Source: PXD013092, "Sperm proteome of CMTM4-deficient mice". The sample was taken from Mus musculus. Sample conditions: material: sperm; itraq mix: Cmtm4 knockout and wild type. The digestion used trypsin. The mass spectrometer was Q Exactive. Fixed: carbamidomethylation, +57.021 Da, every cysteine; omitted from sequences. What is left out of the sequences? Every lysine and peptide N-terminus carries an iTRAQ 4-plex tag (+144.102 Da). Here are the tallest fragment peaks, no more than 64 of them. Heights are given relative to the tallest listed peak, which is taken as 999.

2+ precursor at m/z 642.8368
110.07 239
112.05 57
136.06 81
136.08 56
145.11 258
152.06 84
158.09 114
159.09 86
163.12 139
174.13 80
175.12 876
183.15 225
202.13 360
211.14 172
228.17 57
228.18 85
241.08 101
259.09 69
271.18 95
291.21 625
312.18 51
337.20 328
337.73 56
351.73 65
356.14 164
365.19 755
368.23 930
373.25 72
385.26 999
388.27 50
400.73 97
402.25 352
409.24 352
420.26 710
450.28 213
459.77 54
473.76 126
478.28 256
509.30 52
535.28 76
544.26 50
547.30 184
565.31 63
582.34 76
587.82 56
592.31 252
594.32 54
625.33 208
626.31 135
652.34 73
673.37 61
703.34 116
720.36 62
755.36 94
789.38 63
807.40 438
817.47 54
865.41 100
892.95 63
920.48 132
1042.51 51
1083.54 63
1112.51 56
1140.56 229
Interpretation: GYISQGDEK
Chance of being right: 99%
Intensity explained: 45%
Backbone bonds with an ion: 8 of 8
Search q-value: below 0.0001
From protein: Disintegrin and metalloproteinase domain-containing protein 28 (Adam28, Q9JLN6)
Observed mass: 1283.659 Da
Order not fixed by the main ion series: none
Peaks accounted for:
b2 365.19
y2 420.26
y1 291.21
y6 807.40
b1 202.13
y2-H2O 402.25
a2 337.20
tag ion 145.11
b3 478.28
y4 592.31
a3 450.28
b4-H2O 547.30
y7 920.48
y5-NH3 703.34
b7 865.41
a1 174.13
y3 535.28
y8 1083.54
b4 565.31
y6-H2O 789.38
y5 720.36
imm. Y 136.08